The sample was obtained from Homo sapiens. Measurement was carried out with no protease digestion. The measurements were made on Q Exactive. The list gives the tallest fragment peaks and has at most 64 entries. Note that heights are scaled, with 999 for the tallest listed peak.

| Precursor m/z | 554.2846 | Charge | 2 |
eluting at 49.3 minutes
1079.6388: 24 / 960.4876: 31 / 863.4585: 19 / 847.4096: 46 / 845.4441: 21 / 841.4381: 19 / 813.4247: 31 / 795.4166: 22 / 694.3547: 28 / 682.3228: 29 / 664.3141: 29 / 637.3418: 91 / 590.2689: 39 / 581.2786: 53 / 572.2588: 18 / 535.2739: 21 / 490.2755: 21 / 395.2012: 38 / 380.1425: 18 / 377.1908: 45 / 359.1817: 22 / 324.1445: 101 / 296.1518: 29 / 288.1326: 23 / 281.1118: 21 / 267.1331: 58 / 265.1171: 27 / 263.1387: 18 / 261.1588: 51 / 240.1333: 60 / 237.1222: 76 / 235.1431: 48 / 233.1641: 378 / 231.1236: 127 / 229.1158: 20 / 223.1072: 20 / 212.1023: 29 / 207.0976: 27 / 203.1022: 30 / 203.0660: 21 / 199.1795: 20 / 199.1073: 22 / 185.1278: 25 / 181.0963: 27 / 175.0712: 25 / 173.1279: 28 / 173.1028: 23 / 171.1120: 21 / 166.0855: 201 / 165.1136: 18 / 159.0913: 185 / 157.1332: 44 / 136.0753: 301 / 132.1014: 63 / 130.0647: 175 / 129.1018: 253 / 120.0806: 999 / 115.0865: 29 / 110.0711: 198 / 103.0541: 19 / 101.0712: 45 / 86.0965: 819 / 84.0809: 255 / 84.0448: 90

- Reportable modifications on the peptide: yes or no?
  The answer is no.

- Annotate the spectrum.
  m/z 166.0855: y1
m/z 267.1331: y2
m/z 590.2689: y4
m/z 847.4096: y6
m/z 960.4876: y7
m/z 261.1588: b2
m/z 841.4381: b6
m/z 572.2588: y4-H2O
m/z 637.3418: b5-H2O
m/z 233.1641: a2
m/z 288.1326: internal-WT
m/z 296.1518: internal-HW-CO
m/z 324.1445: internal-HW
m/z 377.1908: internal-EKH-H2O
m/z 395.2012: internal-EKH
m/z 581.2786: internal-EKHW
m/z 84.0448: immonium E-H2O
m/z 84.0809: immonium K-NH3
m/z 86.0965: immonium L/I
m/z 110.0711: immonium H
m/z 120.0806: immonium F
m/z 159.0913: immonium W

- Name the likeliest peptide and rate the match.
  - FIEKHWTF	95%

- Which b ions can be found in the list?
  b2 and b6.

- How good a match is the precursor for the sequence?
  We calculate m/z 554.2847, so the error is -0.2 ppm.